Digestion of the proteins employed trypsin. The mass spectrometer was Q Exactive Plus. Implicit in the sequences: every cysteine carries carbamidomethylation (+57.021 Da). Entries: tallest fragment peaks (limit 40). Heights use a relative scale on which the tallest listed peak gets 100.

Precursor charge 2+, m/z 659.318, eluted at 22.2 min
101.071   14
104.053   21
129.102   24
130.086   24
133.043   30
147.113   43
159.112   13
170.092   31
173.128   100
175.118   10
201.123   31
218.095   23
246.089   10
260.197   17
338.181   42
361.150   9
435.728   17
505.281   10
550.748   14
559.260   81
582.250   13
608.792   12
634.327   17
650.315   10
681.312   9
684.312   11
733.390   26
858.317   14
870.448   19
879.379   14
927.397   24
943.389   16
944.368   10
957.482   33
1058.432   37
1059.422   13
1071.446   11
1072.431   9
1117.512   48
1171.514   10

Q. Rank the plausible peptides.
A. TVCSHVENMIK
Estimated confidence: 0.99

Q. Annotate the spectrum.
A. 147.113: y1+; 260.197: y2+; 505.281: y4+; 634.327: y5+; 733.390: y6+; 870.448: y7+; 435.728: y7++; 957.482: y8+; 1117.512: y9+; 559.260: y9++; 608.792: y10++; 201.123: b2+; 361.150: b3+; 684.312: b6+; 927.397: b8+; 1058.432: b9+; 1171.514: b10+; 129.102: y1-H2O+; 130.086: y1-NH3+; 550.748: y9-NH3++; 173.128: a2+; 650.315: precursor-H2O++; 218.095: internal NM-CO; 246.089: internal NM; 104.053: imm. M; 133.043: imm. C(cam)

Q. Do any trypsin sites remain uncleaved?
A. No missed sites.